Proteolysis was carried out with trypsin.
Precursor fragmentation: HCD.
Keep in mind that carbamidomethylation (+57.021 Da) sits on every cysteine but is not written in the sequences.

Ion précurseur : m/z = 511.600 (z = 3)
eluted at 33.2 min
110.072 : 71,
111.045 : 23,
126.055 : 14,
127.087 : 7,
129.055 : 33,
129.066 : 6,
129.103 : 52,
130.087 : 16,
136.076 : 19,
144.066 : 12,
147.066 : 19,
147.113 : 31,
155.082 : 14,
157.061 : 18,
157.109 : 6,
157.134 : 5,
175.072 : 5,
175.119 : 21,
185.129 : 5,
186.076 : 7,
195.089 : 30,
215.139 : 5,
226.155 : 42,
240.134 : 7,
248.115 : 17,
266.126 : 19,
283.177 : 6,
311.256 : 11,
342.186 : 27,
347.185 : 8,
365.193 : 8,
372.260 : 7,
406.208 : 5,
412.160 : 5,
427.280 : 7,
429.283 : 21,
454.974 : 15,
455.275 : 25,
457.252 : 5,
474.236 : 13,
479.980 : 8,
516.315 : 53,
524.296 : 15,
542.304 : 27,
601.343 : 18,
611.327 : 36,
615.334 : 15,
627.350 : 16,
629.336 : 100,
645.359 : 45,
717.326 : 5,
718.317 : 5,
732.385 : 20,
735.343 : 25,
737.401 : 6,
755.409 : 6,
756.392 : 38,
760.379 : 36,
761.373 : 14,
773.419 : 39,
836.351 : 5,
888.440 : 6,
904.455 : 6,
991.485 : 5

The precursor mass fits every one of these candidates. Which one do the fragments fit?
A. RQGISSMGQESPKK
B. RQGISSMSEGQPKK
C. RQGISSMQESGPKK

RQGISSMQESGPKK, labeled C.

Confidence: confident
Annotated peaks: [(127.09, "internal GP-CO"), (129.10, "y1-H2O"), (130.09, "y1-NH3"), (147.11, "y1"), (155.08, "internal GP"), (157.06, "internal SS-H2O"), (175.07, "internal SS"), (226.16, "internal PK"), (283.18, "internal GPK"), (342.19, "b3"), (372.26, "y3"), (427.28, "a4"), (429.28, "y4"), (455.28, "b4"), (516.32, "y5"), (524.30, "b5-H2O"), (542.30, "b5"), (601.34, "a6"), (611.33, "b6-H2O"), (627.35, "y6-H2O"), (629.34, "b6"), (645.36, "y6"), (732.39, "a7"), (755.41, "y7-H2O"), (756.39, "y7-NH3"), (760.38, "b7"), (773.42, "y7"), (888.44, "b8"), (904.46, "y8"), (991.49, "y9")]